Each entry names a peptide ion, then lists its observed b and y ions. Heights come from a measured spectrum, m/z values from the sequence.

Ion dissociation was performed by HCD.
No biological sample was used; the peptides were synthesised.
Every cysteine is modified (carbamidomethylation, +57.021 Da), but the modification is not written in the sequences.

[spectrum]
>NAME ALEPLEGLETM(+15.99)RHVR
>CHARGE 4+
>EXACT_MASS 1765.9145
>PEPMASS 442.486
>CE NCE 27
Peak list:
    175.119	5% = y1+
    185.128	30% = b2+
    314.171	7% = b3+
    353.191	3% = y8+++
    372.198	5% = y9+++
    408.219	9% = y6++
    411.224	9% = b4+
    452.907	4% = y11+++
    472.740	29% = y7++
    485.258	64% = y12+++
    524.308	7% = b5+
    529.282	12% = y8++
    557.793	100% = y9++
    622.314	68% = y10++
    678.845	36% = b12++
    710.372	3% = b7+
    727.383	10% = y12++

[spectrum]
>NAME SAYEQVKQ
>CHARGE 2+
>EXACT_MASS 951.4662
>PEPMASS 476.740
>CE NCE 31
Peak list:
    147.076	47% = y1+
    159.076	65% = b2+
    275.171	100% = y2+
    322.140	18% = b3+
    374.240	37% = y3+
    397.706	10% = y6++
    451.182	8% = b4+
    502.298	37% = y4+
    579.241	5% = b5+
    631.341	70% = y5+
    678.309	3% = b6+
    794.404	75% = y6+
    865.441	7% = y7+

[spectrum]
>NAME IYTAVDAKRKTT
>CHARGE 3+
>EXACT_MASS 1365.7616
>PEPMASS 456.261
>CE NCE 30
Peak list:
    120.066	3% = y1+
    221.113	1% = y2+
    277.155	7% = b2+
    349.208	1% = y3+
    352.724	11% = y6++
    410.238	5% = y7++
    459.772	16% = y8++
    495.291	27% = y9++
    505.309	3% = y4+
    545.814	100% = y10++
    627.346	60% = y11++
    633.404	4% = y5+
    704.441	7% = y6+
    819.468	15% = y7+
    918.537	8% = y8+
    989.574	4% = y9+

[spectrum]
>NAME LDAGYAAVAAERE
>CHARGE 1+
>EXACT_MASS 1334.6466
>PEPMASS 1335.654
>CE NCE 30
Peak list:
    304.162	11% = y2+
    433.204	1% = y3+
    504.241	2% = y4+
    520.240	2% = b5+
    575.278	2% = y5+
    591.277	5% = b6+
    662.314	7% = b7+
    674.347	2% = y6+
    745.384	2% = y7+
    761.383	4% = b8+
    816.421	3% = y8+
    832.420	2% = b9+
    1036.506	1% = y10+
    1107.543	100% = y11+
    1188.601	7% = b12+

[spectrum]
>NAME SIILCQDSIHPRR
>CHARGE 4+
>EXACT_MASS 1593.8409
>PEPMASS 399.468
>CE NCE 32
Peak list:
    175.119	63% = y1+
    201.123	58% = b2+
    214.640	4% = y3++
    283.169	24% = y4++
    314.207	38% = b3+
    339.712	12% = y5++
    383.228	100% = y6++
    427.292	9% = b4+
    428.273	30% = y3+
    440.741	60% = y7++
    504.770	29% = y8++
    565.332	6% = y4+
    584.786	77% = y9++
    587.322	3% = b5+
    632.821	10% = b11++
    641.328	35% = y10++

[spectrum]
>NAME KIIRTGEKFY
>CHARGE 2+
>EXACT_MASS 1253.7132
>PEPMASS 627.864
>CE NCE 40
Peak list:
    182.081	34% = y1+
    242.186	7% = b2+
    329.150	26% = y2+
    457.245	3% = y3+
    463.793	14% = b8++
    511.371	12% = b4+
    537.327	24% = b9++
    669.441	7% = b6+
    798.483	100% = b7+
    900.457	7% = y7+
    926.578	76% = b8+
    1013.541	26% = y8+
    1126.625	16% = y9+